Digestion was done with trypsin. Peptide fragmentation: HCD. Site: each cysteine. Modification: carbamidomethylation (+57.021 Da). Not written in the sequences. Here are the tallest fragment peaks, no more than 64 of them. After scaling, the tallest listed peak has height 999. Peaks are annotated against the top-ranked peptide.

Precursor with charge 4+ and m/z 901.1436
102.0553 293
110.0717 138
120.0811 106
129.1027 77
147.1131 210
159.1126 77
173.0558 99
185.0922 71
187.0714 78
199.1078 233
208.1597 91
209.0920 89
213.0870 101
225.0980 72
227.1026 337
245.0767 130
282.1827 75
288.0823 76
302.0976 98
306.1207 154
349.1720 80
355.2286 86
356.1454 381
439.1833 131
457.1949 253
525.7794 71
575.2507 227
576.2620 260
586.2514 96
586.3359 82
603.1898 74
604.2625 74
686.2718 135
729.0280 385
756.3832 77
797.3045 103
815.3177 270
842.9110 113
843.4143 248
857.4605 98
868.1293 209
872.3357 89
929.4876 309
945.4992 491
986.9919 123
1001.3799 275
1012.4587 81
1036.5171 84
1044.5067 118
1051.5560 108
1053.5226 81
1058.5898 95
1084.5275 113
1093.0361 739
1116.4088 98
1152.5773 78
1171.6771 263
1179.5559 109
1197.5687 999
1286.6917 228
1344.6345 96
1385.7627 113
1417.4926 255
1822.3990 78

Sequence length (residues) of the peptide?
It has 34 residues.

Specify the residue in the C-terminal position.
Lysine, i.e. K.

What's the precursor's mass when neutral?
3600.545 Da = 4 × (m/z − 1.00728).

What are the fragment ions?
| m/z | ion |
|---|---|
| 147.11 | y1 |
| 349.17 | y3 |
| 945.50 | y8 |
| 1058.59 | y9 |
| 1171.68 | y10 |
| 586.34 | y10 2+ |
| 1286.69 | y11 |
| 1385.76 | y12 |
| 857.46 | y15 2+ |
| 929.49 | y17 2+ |
| 986.99 | y18 2+ |
| 1044.51 | y19 2+ |
| 1093.04 | y20 2+ |
| 729.03 | y20 3+ |
| 225.10 | b2 |
| 686.27 | b7 |
| 815.32 | b8 |
| 872.34 | b9 |
| 1001.38 | b10 |
| 1116.41 | b11 |
| 1417.49 | b14 |
| 129.10 | y1-H2O |
| 1084.53 | y20-NH3 2+ |
| 797.30 | b8-H2O |
| 173.06 | internal DG |
| 185.09 | internal PD-CO |
| 187.07 | internal EG |
| 199.11 | internal EP-CO |
| 209.09 | internal EP-H2O |
| 213.09 | internal PD |
| 227.10 | internal EP |
| 245.08 | internal DE |
| 288.08 | internal DGD |
| 302.10 | internal DEG |
| 102.06 | immonium E |
| 110.07 | immonium H |

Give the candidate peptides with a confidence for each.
{"HSTSGTDEGEDGDEPDDGSNDVVDLLPRTEISDK": "very high"}

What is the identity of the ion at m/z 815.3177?
mz=815.3177; ion=b8; description=the first 8 residues (HSTSGTDE), charge 1+

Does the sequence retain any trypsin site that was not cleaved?
1 altogether: after R28.

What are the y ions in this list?
y1, y3, y8, y9, y10, y11, y12, y15, y17, y18, y19 and y20.

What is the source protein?
Cytoskeleton-associated protein 5 (CKAP5, Q14008), residues 827 to 860.